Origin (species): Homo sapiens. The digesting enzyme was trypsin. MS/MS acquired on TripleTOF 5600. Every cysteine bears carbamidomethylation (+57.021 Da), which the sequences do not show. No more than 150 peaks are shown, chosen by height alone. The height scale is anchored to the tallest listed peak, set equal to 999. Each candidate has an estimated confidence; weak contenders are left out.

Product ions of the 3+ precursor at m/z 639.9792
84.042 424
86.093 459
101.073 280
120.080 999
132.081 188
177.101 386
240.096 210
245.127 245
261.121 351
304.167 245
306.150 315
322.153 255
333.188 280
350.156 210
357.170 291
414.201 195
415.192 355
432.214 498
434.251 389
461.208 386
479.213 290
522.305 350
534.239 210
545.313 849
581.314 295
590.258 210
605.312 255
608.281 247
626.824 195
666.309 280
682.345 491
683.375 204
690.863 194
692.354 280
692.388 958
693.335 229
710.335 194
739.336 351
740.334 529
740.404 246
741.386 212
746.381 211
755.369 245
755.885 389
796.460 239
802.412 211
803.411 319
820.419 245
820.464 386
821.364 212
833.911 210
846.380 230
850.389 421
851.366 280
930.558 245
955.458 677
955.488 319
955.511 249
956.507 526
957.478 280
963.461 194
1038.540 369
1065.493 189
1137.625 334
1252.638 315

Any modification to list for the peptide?
The answer is no.

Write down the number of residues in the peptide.
A total of 15 residues.

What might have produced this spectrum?
FPFSENQICLTFTWK, confident, 99%

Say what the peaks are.
y2 at 333.188 | y4 at 581.314 | y5 at 682.345 | y7 at 955.458 | b2 at 245.127 | b5 at 608.281 | b7 at 850.389 | b8 at 963.461 | y12-17^2 at 755.369 | b5-18 at 590.258 | imm. L/I at 86.093 | imm. F at 120.080

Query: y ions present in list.
y2, y4, y5 and y7.